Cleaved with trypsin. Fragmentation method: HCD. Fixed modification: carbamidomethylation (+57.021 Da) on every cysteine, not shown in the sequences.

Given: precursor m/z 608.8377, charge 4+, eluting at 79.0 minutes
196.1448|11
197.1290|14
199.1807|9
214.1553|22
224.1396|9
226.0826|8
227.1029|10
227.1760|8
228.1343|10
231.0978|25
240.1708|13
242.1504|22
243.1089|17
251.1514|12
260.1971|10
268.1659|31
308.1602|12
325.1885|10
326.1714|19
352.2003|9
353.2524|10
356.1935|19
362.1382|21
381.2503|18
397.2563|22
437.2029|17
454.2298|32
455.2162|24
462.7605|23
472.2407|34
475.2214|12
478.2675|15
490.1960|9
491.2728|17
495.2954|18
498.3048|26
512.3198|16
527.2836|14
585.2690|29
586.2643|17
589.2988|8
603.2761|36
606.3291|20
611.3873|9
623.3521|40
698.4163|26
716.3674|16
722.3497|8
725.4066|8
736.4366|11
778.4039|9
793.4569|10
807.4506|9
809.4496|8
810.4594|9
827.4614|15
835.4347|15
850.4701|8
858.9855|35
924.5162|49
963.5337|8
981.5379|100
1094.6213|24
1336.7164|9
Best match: QITEMLPGILNQLGPESLTHLK
Est. probability: 99%
Lower-ranked matches: none
Modified residues: none
Chemical formula: C108H182N28O33S
Mass error: +3.0 ppm
Share of listed intensity explained: 79%
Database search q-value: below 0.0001
Order taken from the database: Q1-I2, T3-E4, G8-I9, N11-Q12, L21-K22
Peak annotations:
mz,ion
981.54,y9
924.52,y8
623.35,internal PGILNQ
603.28,b5
858.99,y16(2+)
472.24,b4
454.23,b4-18
268.17,internal LPG
585.27,b5-18
498.30,y4
698.42,y6
231.10,internal TE
455.22,b4-17
1094.62,y10
462.76,y8(2+)
397.26,y3
214.16,a2
242.15,b2
362.14,internal TEM
356.19,internal LNQ
326.17,b3-17
381.25,internal LPGI
495.30,internal PGILN
243.11,internal NQ
491.27,y9(2+)
716.37,b6
827.46,y7
251.15,internal HL
475.22,internal ITEM
228.13,internal LN
260.20,y2
325.19,b3-18
227.10,internal PE
611.39,y5
199.18,internal IL-28
1336.72,y12
810.46,y15(2+)
224.14,b2-18
352.20,internal LTH
227.18,internal IL
963.53,y9-18
809.45,y7-18
850.47,y16-17(2+)
725.41,y13(2+)